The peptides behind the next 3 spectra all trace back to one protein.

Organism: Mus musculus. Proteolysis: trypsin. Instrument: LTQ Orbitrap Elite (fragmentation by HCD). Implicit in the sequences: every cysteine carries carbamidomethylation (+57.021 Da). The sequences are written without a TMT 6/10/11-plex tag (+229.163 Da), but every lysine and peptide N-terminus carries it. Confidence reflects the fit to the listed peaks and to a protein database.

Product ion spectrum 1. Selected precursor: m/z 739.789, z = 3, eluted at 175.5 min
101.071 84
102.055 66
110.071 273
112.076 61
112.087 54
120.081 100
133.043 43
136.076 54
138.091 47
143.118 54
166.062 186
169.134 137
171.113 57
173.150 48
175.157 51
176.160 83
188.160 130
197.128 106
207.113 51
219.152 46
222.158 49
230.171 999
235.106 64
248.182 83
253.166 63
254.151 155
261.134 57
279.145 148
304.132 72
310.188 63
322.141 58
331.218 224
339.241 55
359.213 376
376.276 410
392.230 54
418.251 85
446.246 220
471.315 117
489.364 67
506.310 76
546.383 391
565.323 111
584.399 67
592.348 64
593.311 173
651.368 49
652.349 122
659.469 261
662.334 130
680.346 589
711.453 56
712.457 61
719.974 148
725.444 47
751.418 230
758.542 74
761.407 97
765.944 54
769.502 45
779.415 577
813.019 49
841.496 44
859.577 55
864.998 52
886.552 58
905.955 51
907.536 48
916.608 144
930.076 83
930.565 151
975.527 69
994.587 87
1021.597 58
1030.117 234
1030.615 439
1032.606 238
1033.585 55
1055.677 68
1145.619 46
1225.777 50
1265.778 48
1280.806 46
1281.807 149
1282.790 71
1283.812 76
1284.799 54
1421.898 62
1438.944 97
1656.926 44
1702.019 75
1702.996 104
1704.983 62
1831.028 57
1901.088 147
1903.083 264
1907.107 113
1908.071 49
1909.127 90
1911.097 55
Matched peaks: 376.276 is y1+ +K | 489.364 is y2+ +I | 546.383 is y3+ +G | 659.469 is y4+ +I | 758.542 is y5+ +V | 859.577 is y6+ +T | 916.608 is y7+ +G | 1438.944 is y12+ | 719.974 is y12++ | 769.502 is y13++ +V | 813.019 is y14++ +S | 886.552 is y15++ +F | 930.076 is y16++ +S | 359.213 is b1+ +E | 446.246 is b2+ +S | 593.311 is b3+ +F | 680.346 is b4+ +S | 779.415 is b5+ +V | 975.527 is b7+ +PV | 1145.619 is b9+ +GL | 651.368 is b10++ +R | 864.998 is b15++ | 1055.677 is y8-NH3+ | 584.399 is y9-H2O++ | 1225.777 is y10-NH3+ | 1421.898 is y12-NH3+ | 711.453 is y12-NH3++ | 662.334 is b4-H2O+ | 761.407 is b5-H2O+ | 331.218 is a1+ | 418.251 is a2+ | 565.323 is a3+ | 652.349 is a4+ | 751.418 is a5+ | 143.118 is int GL-CO | 169.134 is int VP-CO | 171.113 is int GL | 197.128 is int VP | 207.113 is int SF-CO | 235.106 is int SF | 254.151 is int PVG | 304.132 is int SFS-H2O | 322.141 is int SFS | 102.055 is immonium E | 112.087 is immonium R-NH3 | 120.081 is immonium F | 230.171 is cleaved tag
Possible peptides:
* ESFSVPVGLRGTVIGIK (prob. 0.99)

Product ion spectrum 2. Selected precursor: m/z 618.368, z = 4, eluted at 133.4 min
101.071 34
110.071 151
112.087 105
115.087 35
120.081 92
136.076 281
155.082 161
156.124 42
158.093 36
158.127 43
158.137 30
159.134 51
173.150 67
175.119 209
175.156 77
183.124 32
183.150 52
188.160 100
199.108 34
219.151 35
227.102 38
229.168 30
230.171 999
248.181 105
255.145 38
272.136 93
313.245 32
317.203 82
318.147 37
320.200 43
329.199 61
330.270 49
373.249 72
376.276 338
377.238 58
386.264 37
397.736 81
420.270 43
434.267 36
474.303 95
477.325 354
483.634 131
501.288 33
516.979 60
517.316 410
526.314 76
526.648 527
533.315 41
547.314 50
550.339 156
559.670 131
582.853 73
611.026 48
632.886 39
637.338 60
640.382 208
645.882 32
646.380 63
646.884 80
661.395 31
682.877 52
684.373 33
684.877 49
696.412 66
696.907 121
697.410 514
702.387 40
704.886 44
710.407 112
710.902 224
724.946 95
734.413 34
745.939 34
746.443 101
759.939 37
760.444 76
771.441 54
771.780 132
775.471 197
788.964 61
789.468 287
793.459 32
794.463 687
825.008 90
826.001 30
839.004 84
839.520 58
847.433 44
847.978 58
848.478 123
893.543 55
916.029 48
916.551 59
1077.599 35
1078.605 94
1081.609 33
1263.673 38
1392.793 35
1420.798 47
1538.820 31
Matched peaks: 376.276 is y1+ +K | 477.325 is y2+ +T | 640.382 is y3+ +Y | 697.410 is y4+ +G | 794.463 is y5+ +P | 397.736 is y5++ | 377.238 is b1+ +F | 724.946 is b6++ | 483.634 is b6+++ | 789.468 is b7++ +E | 526.648 is b7+++ | 839.004 is b8++ +V | 559.670 is b8+++ | 611.026 is b10+++ +PG | 318.147 is int PGY | 120.081 is immonium F | 136.076 is immonium Y | 230.171 is cleaved tag
Possible peptides:
* FNKKNEEVPGYTK (prob. 0.99)

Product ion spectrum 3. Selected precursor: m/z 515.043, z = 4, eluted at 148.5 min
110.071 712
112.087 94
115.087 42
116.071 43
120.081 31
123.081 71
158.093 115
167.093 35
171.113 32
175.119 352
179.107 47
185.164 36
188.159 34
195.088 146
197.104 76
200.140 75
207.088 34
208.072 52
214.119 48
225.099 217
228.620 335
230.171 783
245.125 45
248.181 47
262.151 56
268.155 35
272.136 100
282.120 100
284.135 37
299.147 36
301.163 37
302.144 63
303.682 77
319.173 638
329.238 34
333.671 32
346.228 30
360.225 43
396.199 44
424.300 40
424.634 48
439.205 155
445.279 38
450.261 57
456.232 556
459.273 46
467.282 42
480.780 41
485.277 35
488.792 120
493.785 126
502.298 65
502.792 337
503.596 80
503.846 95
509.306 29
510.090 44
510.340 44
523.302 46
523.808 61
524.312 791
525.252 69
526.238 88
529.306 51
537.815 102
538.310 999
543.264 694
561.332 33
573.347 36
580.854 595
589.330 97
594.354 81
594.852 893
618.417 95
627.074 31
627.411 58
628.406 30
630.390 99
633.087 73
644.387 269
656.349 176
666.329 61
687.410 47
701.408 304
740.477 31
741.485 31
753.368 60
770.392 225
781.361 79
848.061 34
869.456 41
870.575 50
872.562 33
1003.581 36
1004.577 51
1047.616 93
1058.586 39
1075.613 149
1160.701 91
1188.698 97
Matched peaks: 175.119 is y1+ +R | 262.151 is y2+ +S | 319.173 is y3+ +G | 456.232 is y4+ +H | 228.620 is y4++ | 543.264 is y5+ +S | 272.136 is y5++ | 656.349 is y6+ +L | 770.392 is y7+ +N | 869.456 is y8+ +V | 450.261 is b2+ +GY | 303.682 is b3++ +R | 360.225 is b4++ +L | 459.273 is b6++ +PT | 1004.577 is b7+ +S | 502.792 is b7++ | 1075.613 is b8+ +A | 538.310 is b8++ | 1188.698 is b9+ +L | 594.852 is b9++ | 644.387 is b10++ +V | 701.408 is b11++ +N | 158.093 is y1-NH3+ | 245.125 is y2-NH3+ | 301.163 is y3-H2O+ | 302.144 is y3-NH3+ | 439.205 is y4-NH3+ | 525.252 is y5-H2O+ | 526.238 is y5-NH3+ | 753.368 is y7-NH3+ | 589.330 is b3-NH3+ | 493.785 is b7-H2O++ | 1058.586 is b8-NH3+ | 529.306 is b8-H2O++ | 1047.616 is a8+ | 1160.701 is a9+ | 167.093 is int HG-CO | 195.088 is int HG | 197.104 is int SH-CO | 207.088 is int SH-H2O | 214.119 is int VN | 225.099 is int SH | 282.120 is int SHG | 110.071 is immonium H | 112.087 is immonium R-NH3 | 230.171 is cleaved tag
Possible peptides:
* GYRLPTSALVNLSHGSR (prob. 0.99)

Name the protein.
5'-3' exoribonuclease 1 (Xrn1, P97789).